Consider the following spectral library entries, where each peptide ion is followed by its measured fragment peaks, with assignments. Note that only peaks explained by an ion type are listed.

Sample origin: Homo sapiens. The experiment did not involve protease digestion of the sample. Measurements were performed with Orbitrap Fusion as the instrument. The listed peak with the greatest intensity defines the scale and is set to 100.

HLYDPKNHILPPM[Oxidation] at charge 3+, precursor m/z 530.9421
110.071,5.3(Imm-H)  166.053,1.4(y1)  199.108,2.3(y2-64)  223.156,5.6(a2)  251.151,6.2(b2)  263.106,6.0(y2)  296.161,3.2(y3-64)  360.159,10.9(y3)  396.203,1.6(b3-18)  477.257,1.0(int. PKNH)
529.241,11.8(b4)  590.342,1.3(int. PKNHI)  703.424,5.2(int. PKNHIL)  998.578,1.2(y9-64)  1005.489,1.6(b8)  1062.576,13.4(y9)  1090.580,2.3(a9)  1118.573,2.7(b9)  1203.665,1.7(a10)  1231.658,17.9(b10)
1328.705,2.0(b11)  1590.811,100.0(precursor)
Confidence: confident, 99%

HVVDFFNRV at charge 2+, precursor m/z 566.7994
110.071,9.7(Imm-H)  120.080,2.3(Imm-F)  209.140,9.1(a2)  237.135,5.9(b2)  318.193,1.5(b3-18)  682.367,4.9(y5)  797.394,6.7(y6)  896.462,19.1(y7)  995.532,6.0(y8)  1132.591,100.0(precursor)
Confidence: fairly confident, 95%

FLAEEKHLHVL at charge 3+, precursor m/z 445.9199
110.071,4.4(Imm-H)  120.080,26.0(Imm-F)  231.170,1.3(y2)  233.165,10.7(a2)  261.160,3.9(b2)  368.229,1.8(y3)  618.373,2.0(y5)  875.509,1.5(y7)  1057.579,2.2(y9-18)  1075.593,47.9(y9)
1188.675,14.5(y10)  1204.646,1.8(b10)  1335.742,100.0(precursor)
Confidence: confident, 99%

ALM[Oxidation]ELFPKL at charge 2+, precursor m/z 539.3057
84.082,1.3(Imm-K-17)  86.097,12.6(Imm-L/I)  120.082,2.1(Imm-F)  132.103,1.6(y1)  157.135,10.4(a2)  185.130,4.2(b2)  226.158,8.0(int. PK)  260.200,4.2(y2)  277.089,3.8(int. M[Oxidation]E)  332.168,2.2(b3)
357.255,17.9(y3)  373.228,1.4(int. FPK)  390.175,4.5(int. LM[Oxidation]E)  461.212,2.9(b4)  503.792,1.2(y8(2+))  504.324,9.3(y4)  537.245,1.2(int. M[Oxidation]ELF)  546.304,1.6(a5)  574.298,5.4(b5)  617.410,2.9(y5)
657.368,1.5(b6-64)  721.368,8.0(b6)  746.454,8.9(y6)  818.422,1.3(b7)  829.493,5.7(y7-64)  893.491,24.9(y7)  1077.615,100.0(precursor)
Confidence: confident, 99%